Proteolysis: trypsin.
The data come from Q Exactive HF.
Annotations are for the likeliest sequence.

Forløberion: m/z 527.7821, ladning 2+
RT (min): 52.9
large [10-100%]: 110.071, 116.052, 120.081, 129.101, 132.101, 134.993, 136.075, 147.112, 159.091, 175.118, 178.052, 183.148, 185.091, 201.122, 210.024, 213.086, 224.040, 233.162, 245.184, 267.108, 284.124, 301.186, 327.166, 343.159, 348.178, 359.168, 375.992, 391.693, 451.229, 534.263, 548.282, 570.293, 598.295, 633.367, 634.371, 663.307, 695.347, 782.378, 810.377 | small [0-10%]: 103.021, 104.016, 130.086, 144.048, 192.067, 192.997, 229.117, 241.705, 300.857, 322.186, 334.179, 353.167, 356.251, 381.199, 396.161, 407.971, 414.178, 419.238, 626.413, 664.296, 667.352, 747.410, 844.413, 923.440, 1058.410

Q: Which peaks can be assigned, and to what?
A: 110.07 Imm-H, 120.08 Imm-F, 132.10 y(1), 185.09 a(2), 213.09 b(2), 245.18 y(2), 284.12 b(3), 322.19 ALH internal, 396.16 HEF-H2O internal, 414.18 HEF internal, 419.24 PALH internal, 451.23 ALHE internal, 534.26 b(5), 548.28 PALHE internal, 663.31 b(6), 695.35 PALHEF internal, 782.38 a(7), 810.38 b(7)

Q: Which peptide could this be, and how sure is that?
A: DPALHEFLL (confident, 99%)

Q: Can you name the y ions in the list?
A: y1 and y2.

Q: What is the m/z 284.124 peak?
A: m/z 284.124 is due to b(3), that is, the first 3 residues (DPA), charge 1+.